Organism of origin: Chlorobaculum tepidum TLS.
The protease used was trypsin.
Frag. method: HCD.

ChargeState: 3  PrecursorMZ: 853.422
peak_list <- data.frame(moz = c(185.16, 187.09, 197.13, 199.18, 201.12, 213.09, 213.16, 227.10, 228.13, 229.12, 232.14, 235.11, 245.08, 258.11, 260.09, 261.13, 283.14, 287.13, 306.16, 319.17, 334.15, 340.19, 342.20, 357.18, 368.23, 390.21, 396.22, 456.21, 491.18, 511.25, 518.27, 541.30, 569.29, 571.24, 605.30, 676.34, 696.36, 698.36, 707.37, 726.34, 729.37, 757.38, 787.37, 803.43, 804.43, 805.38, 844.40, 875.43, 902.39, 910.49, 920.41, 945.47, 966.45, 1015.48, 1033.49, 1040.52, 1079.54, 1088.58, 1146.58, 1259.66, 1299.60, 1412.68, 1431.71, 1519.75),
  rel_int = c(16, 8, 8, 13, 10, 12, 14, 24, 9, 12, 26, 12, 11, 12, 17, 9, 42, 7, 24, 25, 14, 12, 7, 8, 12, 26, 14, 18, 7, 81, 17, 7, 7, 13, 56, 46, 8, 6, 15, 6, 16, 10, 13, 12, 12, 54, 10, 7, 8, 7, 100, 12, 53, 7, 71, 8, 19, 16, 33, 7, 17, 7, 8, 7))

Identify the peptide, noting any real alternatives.
FWPGQIDPVSGDILLDEASQASGR
Certainty: almost certain, 99%

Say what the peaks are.
197.13 PV internal | 201.12 ID-CO internal | 213.09 DP internal | 229.12 ID internal | 232.14 y2 | 245.08 DE internal | 260.09 SGD internal | 283.14 PGQ internal | 287.13 ASQ internal | 306.16 a2 | 319.17 y3 | 334.15 b2 | 342.20 DIL internal | 357.18 QID internal | 390.21 y4 | 396.22 PGQI internal | 456.21 PVSGD internal | 511.25 PGQID internal | 518.27 y5 | 569.29 PVSGDI internal | 605.30 y6 | 676.34 y7 | 729.37 b6 | 787.37 y8-H2O | 805.38 y8 | 844.40 b7 | 902.39 y9-H2O | 920.41 y9 | 1015.48 y10-H2O | 1033.49 y10 | 1040.52 b9 | 1146.58 y11 | 1259.66 y12 | 1299.60 b12 | 1412.68 b13 | 1431.71 y14

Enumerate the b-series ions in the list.
b2, b6, b7, b9, b12 and b13.

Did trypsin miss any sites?
Missed cleavages: none.

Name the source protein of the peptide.
Uncharacterized protein (CT2147, Q8KAK9), residues 320 to 343.